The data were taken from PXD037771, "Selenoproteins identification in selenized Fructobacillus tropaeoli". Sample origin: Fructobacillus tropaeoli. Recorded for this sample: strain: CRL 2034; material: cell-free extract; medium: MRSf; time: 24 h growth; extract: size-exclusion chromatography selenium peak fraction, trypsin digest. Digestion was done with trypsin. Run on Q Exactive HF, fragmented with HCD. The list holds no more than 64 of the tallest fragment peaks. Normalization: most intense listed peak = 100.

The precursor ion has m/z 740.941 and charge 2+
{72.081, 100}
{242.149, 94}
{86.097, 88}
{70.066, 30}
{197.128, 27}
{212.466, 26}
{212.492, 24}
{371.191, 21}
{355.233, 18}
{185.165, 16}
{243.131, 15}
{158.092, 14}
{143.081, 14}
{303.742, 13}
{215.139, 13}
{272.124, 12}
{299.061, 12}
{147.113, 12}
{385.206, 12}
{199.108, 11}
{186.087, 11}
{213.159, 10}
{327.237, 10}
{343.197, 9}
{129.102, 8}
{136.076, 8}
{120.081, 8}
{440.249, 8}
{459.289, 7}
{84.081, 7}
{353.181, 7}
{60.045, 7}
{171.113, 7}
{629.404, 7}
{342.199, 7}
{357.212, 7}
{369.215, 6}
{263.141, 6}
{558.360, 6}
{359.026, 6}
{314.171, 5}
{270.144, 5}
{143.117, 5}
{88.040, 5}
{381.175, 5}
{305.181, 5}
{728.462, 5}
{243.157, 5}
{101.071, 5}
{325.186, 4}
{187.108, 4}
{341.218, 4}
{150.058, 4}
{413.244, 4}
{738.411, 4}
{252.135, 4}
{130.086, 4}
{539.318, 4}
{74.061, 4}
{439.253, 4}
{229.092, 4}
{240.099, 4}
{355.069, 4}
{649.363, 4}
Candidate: AAVIEPTAVAVQAIK
Match confidence: 0.99
Chemical formula: C67H117N17O20 | Calculated monoisotopic mass: 1479.8661 Da | Share of listed intensity explained: 62% | Bond coverage: 7 of 14 | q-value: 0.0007 | Precursor neutral mass: 1479.867 Da | Order not shown by the fragments: E5-A8, V9-A10, Q12-I14
Peaks accounted for: 147.11 y1 | 459.29 y4 | 558.36 y5 | 728.46 y7 | 143.08 b2 | 242.15 b3 | 355.23 b4 | 129.10 y1-H2O | 130.09 y1-NH3 | 327.24 a4 | 143.12 int. AV-CO | 171.11 int. AV | 185.17 int. VI-CO | 199.11 int. PT | 213.16 int. VI | 252.14 int. PTA-H2O | 270.14 int. PTA | 341.22 int. AVAV | 342.20 int. VIE | 343.20 int. TAVA | 369.22 int. PTAV | 439.25 int. VIEP | 440.25 int. PTAVA | 539.32 int. PTAVAV | 70.07 Imm-P | 72.08 Imm-V | 74.06 Imm-T | 84.08 Imm-K-NH3 | 86.10 Imm-L/I | 101.07 Imm-Q